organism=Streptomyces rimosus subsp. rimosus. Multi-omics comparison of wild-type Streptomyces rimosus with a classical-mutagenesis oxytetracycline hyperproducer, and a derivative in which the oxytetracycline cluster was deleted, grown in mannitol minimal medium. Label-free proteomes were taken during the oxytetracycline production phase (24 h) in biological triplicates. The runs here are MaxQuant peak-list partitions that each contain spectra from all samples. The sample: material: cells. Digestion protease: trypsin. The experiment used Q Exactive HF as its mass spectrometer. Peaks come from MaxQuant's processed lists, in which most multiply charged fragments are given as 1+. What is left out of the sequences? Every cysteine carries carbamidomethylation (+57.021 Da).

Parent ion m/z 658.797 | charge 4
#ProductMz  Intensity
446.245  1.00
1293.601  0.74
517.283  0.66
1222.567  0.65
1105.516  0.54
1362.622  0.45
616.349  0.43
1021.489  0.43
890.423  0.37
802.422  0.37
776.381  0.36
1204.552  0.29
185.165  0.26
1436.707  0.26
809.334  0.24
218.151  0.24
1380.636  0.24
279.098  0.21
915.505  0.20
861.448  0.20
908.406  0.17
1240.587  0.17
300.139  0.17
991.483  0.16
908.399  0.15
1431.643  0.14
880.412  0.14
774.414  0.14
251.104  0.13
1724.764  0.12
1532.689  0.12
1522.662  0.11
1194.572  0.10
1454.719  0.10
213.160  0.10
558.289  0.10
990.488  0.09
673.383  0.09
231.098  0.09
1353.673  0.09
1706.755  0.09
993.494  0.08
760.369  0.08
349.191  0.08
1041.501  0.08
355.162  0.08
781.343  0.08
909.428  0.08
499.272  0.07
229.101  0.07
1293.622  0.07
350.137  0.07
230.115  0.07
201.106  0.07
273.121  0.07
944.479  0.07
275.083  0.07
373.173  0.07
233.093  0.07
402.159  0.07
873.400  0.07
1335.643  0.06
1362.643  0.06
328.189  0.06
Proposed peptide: YDAANHHVISNASCTTNCVAPMAK 0.99
Molecular formula: C108H170N34O37S3 | Share of listed intensity explained: 68% | Bonds covered: 16 of 23 | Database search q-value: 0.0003
Peak annotations:
* 218.151 = y2 +AK
* 349.191 = y3 +M
* 446.245 = y4 +P
* 517.283 = y5 +A
* 616.349 = y6 +V
* 776.381 = y7 +C
* 890.423 = y8 +N
* 991.483 = y9 +T
* 279.098 = b2 +YD
* 350.137 = b3 +A
* 809.334 = b7
* 908.399 = b8 +V
* 1021.489 = b9 +I
* 1222.567 = b11 +SN
* 1293.601 = b12 +A
* 1380.636 = b13 +S
* 873.400 = y8-17
* 1706.755 = y16-18
* 1204.552 = b11-18
* 1362.622 = b13-18
* 1522.662 = b14-18
* 251.104 = a2
* 781.343 = a7
* 880.412 = a8
* 993.494 = a9
* 1194.572 = a11
* 185.165 = int. VI-28
* 201.106 = int. PM-28
* 213.160 = int. VI
* 229.101 = int. PM
* 273.121 = int. SNA
* 275.083 = int. NC
* 300.139 = int. APM